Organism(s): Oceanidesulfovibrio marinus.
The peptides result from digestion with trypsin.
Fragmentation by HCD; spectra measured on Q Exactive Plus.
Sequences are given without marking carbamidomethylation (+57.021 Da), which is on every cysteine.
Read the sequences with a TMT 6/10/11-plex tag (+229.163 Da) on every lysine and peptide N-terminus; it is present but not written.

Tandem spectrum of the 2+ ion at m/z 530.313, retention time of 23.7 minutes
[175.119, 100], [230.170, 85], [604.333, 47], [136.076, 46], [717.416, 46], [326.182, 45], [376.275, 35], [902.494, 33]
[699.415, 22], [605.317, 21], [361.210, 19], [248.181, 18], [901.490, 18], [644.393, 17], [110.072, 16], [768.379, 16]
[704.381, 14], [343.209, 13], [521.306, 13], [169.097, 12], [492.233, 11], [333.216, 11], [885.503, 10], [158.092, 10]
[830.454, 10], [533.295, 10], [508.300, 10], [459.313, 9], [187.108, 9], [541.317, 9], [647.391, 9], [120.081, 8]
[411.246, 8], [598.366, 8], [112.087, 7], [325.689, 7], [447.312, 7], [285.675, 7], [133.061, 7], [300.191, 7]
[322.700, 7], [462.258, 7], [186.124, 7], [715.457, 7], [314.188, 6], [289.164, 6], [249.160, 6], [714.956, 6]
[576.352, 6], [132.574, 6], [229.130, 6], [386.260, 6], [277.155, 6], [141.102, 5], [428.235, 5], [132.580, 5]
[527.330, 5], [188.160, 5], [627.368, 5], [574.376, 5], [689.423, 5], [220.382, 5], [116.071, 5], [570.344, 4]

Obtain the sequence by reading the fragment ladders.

The precursor at m/z 530.313, charge 2+, has a neutral mass of 1058.611 Da.

The y-ion series, read from the C-terminus, with a start of 19.018 (water plus a proton):
y1 175.119: +156.101 = R
y3 343.209: +168.090 = tentatively A + P, order unknown
y5 527.330: +184.121 = tentatively A + L/I, order unknown
y6 598.366: +71.036 = A
y7 699.415: +101.049 = T
Mass difference, last y ion to MH+: 360.20 = M with the terminal +229.16

The b ions, taken from the N-terminus, build up from a proton (1.007):
b1 361.210: +360.203 = M with the terminal +229.16
b2 462.258: +101.048 = T
b3 533.295: +71.037 = A
b4 604.333: +71.038 = A
b5 717.416: +113.083 = L/I
b7 885.503: +168.087 = tentatively A + P, order unknown
Step from the last b ion to MH+ less water: 156.11 = R

Partial sequence: MTAAL[gap 168.087]R. L stands for leucine or isoleucine, which have the same mass.

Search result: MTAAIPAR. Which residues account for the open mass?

PA accounts for the 168.087 gap (calc. 168.090).
Calculated mass 1058.611 Da; observed 1058.611 Da.

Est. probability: 99%
Fragment annotation: imm. R-NH3 at 112.087 | y1-NH3 at 158.092 | y1 at 175.119 | y2-NH3 at 229.130 | tag ion at 230.170 | y3-NH3 at 326.182 | a1 at 333.216 | y3 at 343.209 | b1 at 361.210 | b2 at 462.258 | prec-H2O^2 at 521.306 | y5 at 527.330 | b3 at 533.295 | y6 at 598.366 | b4 at 604.333 | a5 at 689.423 | y7 at 699.415 | b5 at 717.416 | b7 at 885.503